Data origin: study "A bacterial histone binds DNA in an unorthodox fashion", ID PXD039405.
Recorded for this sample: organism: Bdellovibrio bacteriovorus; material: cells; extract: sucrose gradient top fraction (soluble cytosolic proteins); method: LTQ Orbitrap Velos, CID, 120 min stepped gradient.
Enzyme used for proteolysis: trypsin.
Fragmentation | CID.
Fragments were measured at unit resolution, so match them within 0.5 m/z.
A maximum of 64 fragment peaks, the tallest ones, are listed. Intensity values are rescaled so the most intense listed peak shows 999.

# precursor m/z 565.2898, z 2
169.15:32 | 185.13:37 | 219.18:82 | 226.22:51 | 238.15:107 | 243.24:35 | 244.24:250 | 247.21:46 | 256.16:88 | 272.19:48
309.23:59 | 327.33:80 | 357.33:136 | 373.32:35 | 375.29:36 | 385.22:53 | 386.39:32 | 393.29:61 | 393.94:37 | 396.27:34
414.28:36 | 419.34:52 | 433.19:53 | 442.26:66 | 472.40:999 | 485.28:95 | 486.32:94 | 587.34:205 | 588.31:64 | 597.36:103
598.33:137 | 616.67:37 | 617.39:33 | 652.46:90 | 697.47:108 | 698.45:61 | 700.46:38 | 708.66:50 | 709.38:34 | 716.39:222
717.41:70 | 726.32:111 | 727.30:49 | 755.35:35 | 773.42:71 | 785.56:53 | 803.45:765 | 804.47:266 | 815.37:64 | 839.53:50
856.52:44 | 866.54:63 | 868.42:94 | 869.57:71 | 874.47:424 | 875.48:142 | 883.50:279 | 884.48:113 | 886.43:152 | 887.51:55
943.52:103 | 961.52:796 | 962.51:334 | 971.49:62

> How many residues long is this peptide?
It has 11 residues.

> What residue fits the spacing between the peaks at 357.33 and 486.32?
The gap comes to 128.99. The residue that fits is glutamate (E), residue mass 129.04.

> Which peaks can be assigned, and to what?
mz,ion
244.24,y2 +PK
357.33,y3 +L
486.32,y4 +E
587.34,y5 +T
716.39,y6 +E
803.45,y7 +S
874.47,y8 +A
961.52,y9 +S
169.15,b2 +AP
256.16,b3 +S
327.33,b4 +A
414.28,b5 +S
773.42,b8 +ETE
886.43,b9 +L
226.22,y2-H2O
856.52,y8-H2O
943.52,y9-H2O
472.40,y9-H2O++
238.15,b3-H2O
309.23,b4-H2O
396.27,b5-H2O
755.35,b8-H2O
868.42,b9-H2O
588.31,y5 isotope
717.41,y6 isotope
804.47,y7 isotope
875.48,y8 isotope
887.51,b9 isotope
962.51,y9 isotope

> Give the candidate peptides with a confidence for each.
{"APSASETELPK": "very high"}

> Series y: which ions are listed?
y2, y3, y4, y5, y6, y7, y8 and y9.

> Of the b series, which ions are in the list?
b2, b3, b4, b5, b8 and b9.

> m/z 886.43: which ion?
Assignment for m/z 886.43: b9, i.e. the first 9 residues (APSASETEL), charge 1+.